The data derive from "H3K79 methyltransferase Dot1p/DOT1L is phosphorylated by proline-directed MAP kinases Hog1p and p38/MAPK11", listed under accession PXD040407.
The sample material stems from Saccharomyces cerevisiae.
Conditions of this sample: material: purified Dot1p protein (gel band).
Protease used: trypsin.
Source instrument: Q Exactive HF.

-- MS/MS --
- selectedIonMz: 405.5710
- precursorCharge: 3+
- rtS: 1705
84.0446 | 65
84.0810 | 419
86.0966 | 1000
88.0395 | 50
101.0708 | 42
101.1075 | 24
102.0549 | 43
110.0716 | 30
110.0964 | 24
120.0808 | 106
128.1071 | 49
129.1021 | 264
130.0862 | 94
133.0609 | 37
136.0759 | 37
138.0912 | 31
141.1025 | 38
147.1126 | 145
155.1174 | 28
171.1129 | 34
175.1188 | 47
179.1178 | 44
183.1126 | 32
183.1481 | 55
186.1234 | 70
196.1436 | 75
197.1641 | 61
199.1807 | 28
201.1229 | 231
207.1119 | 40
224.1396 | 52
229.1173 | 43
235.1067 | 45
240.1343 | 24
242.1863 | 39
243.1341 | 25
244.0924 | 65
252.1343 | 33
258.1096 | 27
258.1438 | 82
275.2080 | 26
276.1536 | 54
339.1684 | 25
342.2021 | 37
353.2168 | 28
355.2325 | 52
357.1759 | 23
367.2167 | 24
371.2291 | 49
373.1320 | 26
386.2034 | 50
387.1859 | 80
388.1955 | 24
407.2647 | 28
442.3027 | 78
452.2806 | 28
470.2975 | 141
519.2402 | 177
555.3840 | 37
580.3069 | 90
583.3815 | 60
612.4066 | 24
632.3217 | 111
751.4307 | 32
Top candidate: KLEVLLDQEK (confidence 0.99)
Modified residues: none; Molecular formula: C54H95N13O18; Calculated mass: 1213.6918 Da; Explained intensity: 72%; Cleavages seen: 7 of 9; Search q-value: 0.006; Measured neutral mass: 1213.691 Da
Fragment matches: L/I immonium = 86.10, K-NH3 immonium = 84.08, y1-H2O = 129.10, EV-CO internal = 201.12, y4 = 519.24, y1 = 147.11, b4 = 470.30, y5 = 632.32, y1-NH3 = 130.09, y2-H2O = 258.14, y3-NH3 = 387.19, a4 = 442.30, DQ internal = 244.09, E-H2O immonium = 84.04, b5 = 583.38, y2 = 276.15, D immonium = 88.04, y3-H2O = 386.20, b3 = 371.23, E immonium = 102.05, EV internal = 229.12, Q immonium = 101.07, b2 = 242.19, a5 = 555.38, LEV internal = 342.20, b3-H2O = 353.22, QE internal = 258.11, DQE internal = 373.13, LE internal = 243.13, a1 = 101.11, LDQ internal = 357.18